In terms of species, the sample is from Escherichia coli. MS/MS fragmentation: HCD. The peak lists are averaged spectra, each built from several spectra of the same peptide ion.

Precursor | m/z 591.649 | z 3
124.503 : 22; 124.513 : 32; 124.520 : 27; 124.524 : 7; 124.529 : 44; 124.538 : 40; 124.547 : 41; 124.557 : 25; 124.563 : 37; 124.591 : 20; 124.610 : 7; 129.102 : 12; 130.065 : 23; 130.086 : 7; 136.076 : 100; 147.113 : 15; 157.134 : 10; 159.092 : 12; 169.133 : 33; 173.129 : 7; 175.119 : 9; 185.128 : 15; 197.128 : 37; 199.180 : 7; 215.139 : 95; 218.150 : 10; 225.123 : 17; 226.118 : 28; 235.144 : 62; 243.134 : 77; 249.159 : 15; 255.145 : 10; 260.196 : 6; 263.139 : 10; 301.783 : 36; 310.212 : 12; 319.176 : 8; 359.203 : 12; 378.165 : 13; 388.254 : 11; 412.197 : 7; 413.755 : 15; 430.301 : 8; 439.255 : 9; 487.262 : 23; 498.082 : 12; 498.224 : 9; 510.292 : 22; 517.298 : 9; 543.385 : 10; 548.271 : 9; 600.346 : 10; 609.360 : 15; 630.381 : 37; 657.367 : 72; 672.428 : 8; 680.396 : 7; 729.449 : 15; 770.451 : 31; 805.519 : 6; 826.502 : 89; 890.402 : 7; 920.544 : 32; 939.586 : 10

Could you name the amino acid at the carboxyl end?
R (arginine).

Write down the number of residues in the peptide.
Peptide length = 15 residues.

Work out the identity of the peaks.
imm. Y: 136.076
imm. W: 159.092
y1: 175.119
a2: 249.159
y2-NH3: 255.145
y3: 359.203
internal PQW: 412.197
y4: 487.262
y5: 600.346
y6: 657.367
y7: 770.451
b7: 890.402

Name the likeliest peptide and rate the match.
YLDPQWSIIGIQSPR
Confidence: near certain, 99%

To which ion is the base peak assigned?
The ion observed at m/z 136.076 is imm. Y. It represents the immonium ion of tyrosine.